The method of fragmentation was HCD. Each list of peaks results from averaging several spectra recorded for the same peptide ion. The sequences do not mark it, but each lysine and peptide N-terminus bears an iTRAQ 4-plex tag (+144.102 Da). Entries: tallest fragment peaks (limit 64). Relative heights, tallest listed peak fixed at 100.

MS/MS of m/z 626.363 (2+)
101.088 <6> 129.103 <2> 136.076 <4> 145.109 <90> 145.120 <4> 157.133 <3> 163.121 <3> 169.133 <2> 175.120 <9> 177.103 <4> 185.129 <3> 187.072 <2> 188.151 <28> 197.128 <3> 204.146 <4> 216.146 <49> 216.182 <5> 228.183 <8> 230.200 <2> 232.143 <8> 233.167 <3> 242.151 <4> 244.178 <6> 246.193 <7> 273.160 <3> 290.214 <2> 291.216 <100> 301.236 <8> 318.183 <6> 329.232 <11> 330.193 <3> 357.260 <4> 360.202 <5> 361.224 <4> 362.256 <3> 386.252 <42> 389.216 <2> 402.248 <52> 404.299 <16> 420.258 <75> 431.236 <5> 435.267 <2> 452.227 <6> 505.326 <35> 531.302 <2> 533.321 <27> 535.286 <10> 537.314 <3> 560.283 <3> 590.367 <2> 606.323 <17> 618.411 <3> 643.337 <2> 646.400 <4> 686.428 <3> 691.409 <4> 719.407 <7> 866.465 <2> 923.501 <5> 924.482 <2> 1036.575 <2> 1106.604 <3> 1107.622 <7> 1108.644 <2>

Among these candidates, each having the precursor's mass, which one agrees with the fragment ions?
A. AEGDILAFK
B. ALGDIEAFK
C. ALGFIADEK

It's C: ALGFIADEK. Count of matched b and y ions: 3 for A, 7 for B and 14 for C.

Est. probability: 99%
Peaks accounted for:
  145.109 intact tag
  157.133 internal-IA-CO
  185.129 internal-IA
  187.072 internal-AD
  188.151 a1
  216.146 b1
  291.216 y1
  301.236 a2
  318.183 internal-LGF
  329.232 b2
  360.202 y5 2+
  386.252 b3
  389.216 internal-GFIA
  402.248 y2-H2O
  420.258 y2
  505.326 a4
  533.321 b4
  535.286 y3
  606.323 y4
  618.411 a5
  646.400 b5
  719.407 y5
  866.465 y6
  923.501 y7
  1036.575 y8